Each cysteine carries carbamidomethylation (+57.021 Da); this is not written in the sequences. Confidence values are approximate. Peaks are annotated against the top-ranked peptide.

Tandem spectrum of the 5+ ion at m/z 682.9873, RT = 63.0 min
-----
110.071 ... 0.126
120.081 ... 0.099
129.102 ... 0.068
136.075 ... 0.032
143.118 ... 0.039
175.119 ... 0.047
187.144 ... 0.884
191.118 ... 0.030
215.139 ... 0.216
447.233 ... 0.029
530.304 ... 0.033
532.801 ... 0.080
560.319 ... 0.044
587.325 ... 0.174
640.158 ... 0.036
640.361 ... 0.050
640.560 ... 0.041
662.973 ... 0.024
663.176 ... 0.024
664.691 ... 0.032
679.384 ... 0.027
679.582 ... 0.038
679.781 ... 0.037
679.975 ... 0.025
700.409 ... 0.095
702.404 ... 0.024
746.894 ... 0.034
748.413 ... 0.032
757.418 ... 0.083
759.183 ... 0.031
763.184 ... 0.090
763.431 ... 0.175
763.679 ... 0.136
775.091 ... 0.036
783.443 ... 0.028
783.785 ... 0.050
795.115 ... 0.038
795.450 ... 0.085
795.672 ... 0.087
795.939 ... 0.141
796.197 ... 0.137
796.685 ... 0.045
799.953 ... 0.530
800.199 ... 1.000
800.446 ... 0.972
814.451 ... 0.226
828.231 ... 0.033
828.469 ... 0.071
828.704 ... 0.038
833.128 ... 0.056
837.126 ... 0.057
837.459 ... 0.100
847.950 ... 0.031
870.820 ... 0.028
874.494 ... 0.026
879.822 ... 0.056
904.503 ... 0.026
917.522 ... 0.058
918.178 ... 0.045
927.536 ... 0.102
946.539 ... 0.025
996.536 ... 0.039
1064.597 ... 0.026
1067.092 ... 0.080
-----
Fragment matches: [(110.071, "Imm-H"), (120.081, "Imm-F"), (175.119, "y1"), (187.144, "a2"), (215.139, "b2"), (447.233, "int FGNK"), (530.304, "y5"), (532.801, "y10^2+"), (587.325, "y6"), (640.158, "y30^5+"), (640.361, "y30^5+ 13C"), (640.560, "y30^5+ 13C2"), (679.384, "precursor-H2O^5+"), (679.582, "precursor-NH3^5+"), (679.781, "precursor-NH3^5+ 13C"), (700.409, "y7"), (702.404, "b20^3+"), (746.894, "y14^2+"), (757.418, "b7-NH3"), (775.091, "y22^3+"), (814.451, "y8"), (837.126, "y24^3+"), (837.459, "y24^3+ 13C"), (879.822, "y25^3+"), (904.503, "b25^3+"), (917.522, "y26^3+"), (927.536, "y9"), (1064.597, "y10")]
Suggested sequence: TLFGNKIKSVAKRAFSGLEGLEHLNLGGNAIR
Posterior probability: 90%
Modified residues: none | Elemental formula: C152H252N46O43 | Precursor error: +1.6 ppm | Matched intensity: 39% | Taxon: Homo sapiens | Measured neutral mass: 3409.900 Da | Stretches of unproven order: T1-L2, F3-K6, S9-V10, A11-L18, E19-G20, L21-E22, G28-I31

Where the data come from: Sample organism: Homo sapiens. Note that fragmentation was by HCD.